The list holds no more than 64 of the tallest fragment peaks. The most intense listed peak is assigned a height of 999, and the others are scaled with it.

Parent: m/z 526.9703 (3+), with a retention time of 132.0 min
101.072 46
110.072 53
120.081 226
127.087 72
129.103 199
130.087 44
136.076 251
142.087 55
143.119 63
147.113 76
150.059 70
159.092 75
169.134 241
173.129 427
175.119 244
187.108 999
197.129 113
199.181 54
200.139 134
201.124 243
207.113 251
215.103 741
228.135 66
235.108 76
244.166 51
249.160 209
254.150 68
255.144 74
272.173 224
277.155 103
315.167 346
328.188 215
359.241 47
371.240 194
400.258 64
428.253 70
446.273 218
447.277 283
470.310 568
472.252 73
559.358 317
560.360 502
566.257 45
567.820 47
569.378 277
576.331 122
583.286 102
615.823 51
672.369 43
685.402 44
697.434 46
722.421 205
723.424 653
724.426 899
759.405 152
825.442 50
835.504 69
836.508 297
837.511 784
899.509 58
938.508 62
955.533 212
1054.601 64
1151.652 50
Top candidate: SLNLPVGSNQVVVPR
Posterior probability: 99%
Mods: none; Error: +0.1 ppm; Share of listed intensity explained: 28%; Cleavages seen: 11 of 14; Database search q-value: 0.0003; Protein: Proteasome activator subunit 4 (PSME4, A0A8V0Z0G8); Precursor neutral mass: 1577.889 Da
What each peak is:
101.072 46 imm(Q)
110.072 53 unassigned
120.081 226 unassigned
127.087 72 unassigned
129.103 199 unassigned
130.087 44 unassigned
136.076 251 unassigned
142.087 55 unassigned
143.119 63 unassigned
147.113 76 unassigned
150.059 70 unassigned
159.092 75 unassigned
169.134 241 unassigned
173.129 427 a2
175.119 244 y1
187.108 999 unassigned
197.129 113 unassigned
199.181 54 unassigned
200.139 134 unassigned
201.124 243 b2
207.113 251 unassigned
215.103 741 unassigned
228.135 66 unassigned
235.108 76 unassigned
244.166 51 unassigned
249.160 209 unassigned
254.150 68 PVG internal
255.144 74 y2-NH3
272.173 224 y2
277.155 103 unassigned
315.167 346 b3
328.188 215 unassigned
359.241 47 unassigned
371.240 194 y3
400.258 64 a4
428.253 70 b4
446.273 218 unassigned
447.277 283 unassigned
470.310 568 y4
472.252 73 unassigned
559.358 317 unassigned
560.360 502 unassigned
566.257 45 unassigned
567.820 47 y11-NH3²⁺
569.378 277 y5
576.331 122 y11²⁺
583.286 102 PVGSNQ internal
615.823 51 unassigned
672.369 43 unassigned
685.402 44 unassigned
697.434 46 y6
722.421 205 unassigned
723.424 653 unassigned
724.426 899 unassigned
759.405 152 unassigned
825.442 50 unassigned
835.504 69 unassigned
836.508 297 unassigned
837.511 784 unassigned
899.509 58 unassigned
938.508 62 y9-NH3
955.533 212 y9
1054.601 64 y10
1151.652 50 y11

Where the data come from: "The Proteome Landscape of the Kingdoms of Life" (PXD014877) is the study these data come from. Recorded for this sample: organism: Gallus gallus; fraction: high-pH fraction 7. Proteolysis: trypsin. Run on Q Exactive, fragmented with HCD.